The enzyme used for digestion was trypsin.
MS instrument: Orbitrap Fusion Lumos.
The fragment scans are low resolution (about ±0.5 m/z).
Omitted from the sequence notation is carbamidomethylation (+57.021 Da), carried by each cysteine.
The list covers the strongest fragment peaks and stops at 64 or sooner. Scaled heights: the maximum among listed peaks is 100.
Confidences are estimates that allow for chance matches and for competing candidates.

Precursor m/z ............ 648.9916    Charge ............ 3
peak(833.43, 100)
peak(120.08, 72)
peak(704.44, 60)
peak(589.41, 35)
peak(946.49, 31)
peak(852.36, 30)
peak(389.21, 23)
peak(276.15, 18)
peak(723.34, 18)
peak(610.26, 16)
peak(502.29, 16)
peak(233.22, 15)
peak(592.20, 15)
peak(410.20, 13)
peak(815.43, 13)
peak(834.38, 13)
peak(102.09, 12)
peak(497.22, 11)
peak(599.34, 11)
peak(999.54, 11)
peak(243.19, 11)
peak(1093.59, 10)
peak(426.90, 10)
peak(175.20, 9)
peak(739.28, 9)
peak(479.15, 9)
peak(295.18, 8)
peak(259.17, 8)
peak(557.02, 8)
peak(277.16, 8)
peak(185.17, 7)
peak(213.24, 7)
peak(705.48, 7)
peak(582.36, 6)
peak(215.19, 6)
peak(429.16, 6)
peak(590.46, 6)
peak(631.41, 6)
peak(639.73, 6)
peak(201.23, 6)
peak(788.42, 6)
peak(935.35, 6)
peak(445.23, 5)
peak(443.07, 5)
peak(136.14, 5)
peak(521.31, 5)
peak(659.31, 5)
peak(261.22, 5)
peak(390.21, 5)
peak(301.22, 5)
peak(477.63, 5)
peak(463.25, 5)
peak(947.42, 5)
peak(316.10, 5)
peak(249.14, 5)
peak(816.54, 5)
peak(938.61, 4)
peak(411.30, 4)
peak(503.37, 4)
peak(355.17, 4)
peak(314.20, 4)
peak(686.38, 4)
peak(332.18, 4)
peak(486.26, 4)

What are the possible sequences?
1. M[+15.9949]FDSLIEFIEDSLITR (confidence 99%)

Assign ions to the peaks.
833.43  y7
120.08  F immonium
704.44  y6
589.41  y5
946.49  y8
852.36  b7
389.21  y3
276.15  y2
723.34  b6
610.26  b5
502.29  y4
592.20  b5-H2O
410.20  b3
815.43  y7-H2O
497.22  b4
999.54  b8
1093.59  y9
426.90  b7^2+
175.20  y1
479.15  b4-H2O
295.18  b2 or y5^2+
259.17  y2-NH3
705.48  y6 M+1
590.46  y5 M+1
659.31  y11-H2O^2+
390.21  y3 M+1
947.42  y8 M+1
816.54  y7-H2O M+1
411.30  b3 M+1
503.37  y4 M+1
686.38  y6-H2O

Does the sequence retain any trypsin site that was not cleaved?
It has none.